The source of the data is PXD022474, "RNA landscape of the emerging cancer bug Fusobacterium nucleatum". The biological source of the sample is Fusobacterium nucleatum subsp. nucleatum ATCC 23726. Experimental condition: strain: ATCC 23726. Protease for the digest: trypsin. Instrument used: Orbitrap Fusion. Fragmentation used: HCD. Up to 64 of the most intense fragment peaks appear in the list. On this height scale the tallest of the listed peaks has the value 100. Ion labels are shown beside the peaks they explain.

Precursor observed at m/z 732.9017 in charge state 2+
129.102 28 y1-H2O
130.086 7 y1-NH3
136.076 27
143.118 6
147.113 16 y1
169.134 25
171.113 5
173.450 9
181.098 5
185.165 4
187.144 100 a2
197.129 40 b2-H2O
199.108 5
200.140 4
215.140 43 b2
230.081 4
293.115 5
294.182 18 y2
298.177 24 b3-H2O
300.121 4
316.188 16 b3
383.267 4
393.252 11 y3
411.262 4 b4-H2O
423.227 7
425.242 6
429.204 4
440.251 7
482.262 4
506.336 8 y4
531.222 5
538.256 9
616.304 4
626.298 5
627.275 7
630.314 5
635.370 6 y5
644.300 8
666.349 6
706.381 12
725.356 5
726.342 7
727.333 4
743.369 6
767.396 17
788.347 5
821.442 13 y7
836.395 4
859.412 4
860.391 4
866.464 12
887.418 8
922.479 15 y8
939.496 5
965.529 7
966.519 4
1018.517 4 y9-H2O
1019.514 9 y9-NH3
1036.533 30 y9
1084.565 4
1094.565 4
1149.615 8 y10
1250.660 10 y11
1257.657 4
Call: TLTINTGEELVFK
How sure: very strong
Alternative assignments: none
Mods: none
Chemical formula: C66H109N15O22
Calculated mass: 1463.7872 Da
Precursor mass error: +1.2 ppm
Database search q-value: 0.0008
Species: Fusobacterium nucleatum
Observed mass: 1463.789 Da